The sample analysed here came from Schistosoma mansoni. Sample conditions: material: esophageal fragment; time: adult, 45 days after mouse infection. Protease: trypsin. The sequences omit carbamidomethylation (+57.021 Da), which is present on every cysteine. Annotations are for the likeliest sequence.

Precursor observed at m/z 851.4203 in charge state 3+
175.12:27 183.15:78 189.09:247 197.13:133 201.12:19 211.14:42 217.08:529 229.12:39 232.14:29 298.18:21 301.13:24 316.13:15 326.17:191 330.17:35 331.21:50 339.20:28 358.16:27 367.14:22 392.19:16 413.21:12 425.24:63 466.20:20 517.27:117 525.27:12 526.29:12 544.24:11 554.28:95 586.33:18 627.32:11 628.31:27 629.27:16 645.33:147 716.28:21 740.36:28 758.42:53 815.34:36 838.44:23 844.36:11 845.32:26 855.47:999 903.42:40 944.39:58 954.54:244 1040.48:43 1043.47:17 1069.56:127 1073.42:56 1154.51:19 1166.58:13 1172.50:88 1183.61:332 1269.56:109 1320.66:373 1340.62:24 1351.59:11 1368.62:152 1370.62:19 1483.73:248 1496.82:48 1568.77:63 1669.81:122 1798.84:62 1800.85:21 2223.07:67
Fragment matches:
175.12	y1
183.15	int LP-CO
189.09	a2
197.13	int PV
201.12	int VE-CO
211.14	int LP
217.08	b2
229.12	int VE
232.14	y2
301.13	int YH
316.13	int EW
326.17	int PVE
330.17	b3
331.21	y3
339.20	int PIQ
358.16	int EVE
367.14	int HND
425.24	int PVEV
466.20	int HNDV
517.27	y5
525.27	int PIQGE
526.29	b5
544.24	int EVEW
554.28	int PVEVE
627.32	y6-H2O
628.31	y6-NH3
645.33	y6
740.36	int PVEVEW
758.42	y7
838.44	y8-NH3
855.47	y8
954.54	y9
1069.56	y10
1166.58	y11-NH3
1183.61	y11
1320.66	y12
1483.73	y13
1669.81	y14
1798.84	y15
2223.07	y19
Assignment: SELPVEVEWYHNDVPIQGEVGR
Reliability: 99%
Modified residues: none; Elemental formula: C114H170N30O37; Mass error: +1.9 ppm; Explained intensity: 83%; Bonds covered: 17 of 21; Neutral mass: 2551.239 Da; Order taken from the database: S1-E2, P4-V5, E6-V7, G18-E19